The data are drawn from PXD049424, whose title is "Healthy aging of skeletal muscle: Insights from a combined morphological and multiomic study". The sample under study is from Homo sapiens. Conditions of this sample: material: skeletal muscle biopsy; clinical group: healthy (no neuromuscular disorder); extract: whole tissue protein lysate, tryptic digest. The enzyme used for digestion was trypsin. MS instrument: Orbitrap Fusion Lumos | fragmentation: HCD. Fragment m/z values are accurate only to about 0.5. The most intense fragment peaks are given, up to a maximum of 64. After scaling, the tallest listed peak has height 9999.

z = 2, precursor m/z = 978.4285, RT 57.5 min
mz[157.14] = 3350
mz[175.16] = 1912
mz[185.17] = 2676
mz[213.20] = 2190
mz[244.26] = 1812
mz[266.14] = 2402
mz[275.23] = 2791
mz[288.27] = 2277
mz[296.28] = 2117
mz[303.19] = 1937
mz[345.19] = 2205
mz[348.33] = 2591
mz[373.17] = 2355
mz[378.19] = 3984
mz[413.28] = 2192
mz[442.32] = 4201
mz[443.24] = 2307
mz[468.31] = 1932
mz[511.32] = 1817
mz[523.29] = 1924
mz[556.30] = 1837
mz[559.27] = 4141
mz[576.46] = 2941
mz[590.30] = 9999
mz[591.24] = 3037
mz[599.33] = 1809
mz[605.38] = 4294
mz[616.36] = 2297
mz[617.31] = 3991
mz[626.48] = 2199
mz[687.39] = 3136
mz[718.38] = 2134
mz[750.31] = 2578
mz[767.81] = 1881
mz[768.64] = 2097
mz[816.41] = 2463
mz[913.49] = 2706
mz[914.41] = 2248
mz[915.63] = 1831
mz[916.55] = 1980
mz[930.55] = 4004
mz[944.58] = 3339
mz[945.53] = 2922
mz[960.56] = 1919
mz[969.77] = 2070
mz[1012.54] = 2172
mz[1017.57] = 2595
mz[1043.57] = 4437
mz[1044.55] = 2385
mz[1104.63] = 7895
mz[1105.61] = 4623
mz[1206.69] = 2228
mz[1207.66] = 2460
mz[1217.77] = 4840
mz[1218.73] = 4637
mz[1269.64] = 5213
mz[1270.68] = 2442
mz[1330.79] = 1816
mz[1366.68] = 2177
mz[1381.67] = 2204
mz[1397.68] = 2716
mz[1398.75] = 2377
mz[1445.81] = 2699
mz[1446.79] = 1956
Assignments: 275.23 = b2; 378.19 = y3; 559.27 = b4; 590.30 = y5; 591.24 = y5 isotope; 626.48 = y10-H2O++; 687.39 = b5; 750.31 = y6; 767.81 = y12++; 816.41 = b6; 913.49 = y7; 916.55 = a7; 944.58 = b7; 969.77 = p-H2O++; 1012.54 = y8; 1043.57 = b8; 1044.55 = b8 isotope; 1206.69 = b9; 1269.64 = y10; 1270.68 = y10 isotope; 1366.68 = b10; 1397.68 = y11; 1398.75 = y11 isotope
Sequences that fit: {"(fo)-FVFHQEQVYC(cam)PDC(cam)AK": "65%"}
Precursor neutral mass: 1954.842 Da